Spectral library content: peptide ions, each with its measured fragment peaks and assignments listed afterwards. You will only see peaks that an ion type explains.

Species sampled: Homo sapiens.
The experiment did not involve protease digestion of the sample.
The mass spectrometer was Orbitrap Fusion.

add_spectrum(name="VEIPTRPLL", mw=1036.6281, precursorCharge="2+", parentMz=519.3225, mzs=[102.055, 201.124, 211.144, 229.119, 342.239, 348.725, 355.209, 468.293, 481.315, 498.341, 565.347, 599.388, 678.431, 679.416, 696.442, 809.525, 938.569], intensities=[1, 18, 1, 32, 2, 9, 7, 1, 1, 2, 2, 8, 2, 2, 100, 22, 7], ion=["imm E", "a2", "int IP", "b2", "y3", "y6(2+)", "int PTR", "int IPTR", "y4-NH3", "y4", "int PTRPL", "y5", "y6-H2O", "y6-NH3", "y6", "y7", "y8"])
ID confidence: firm, 99%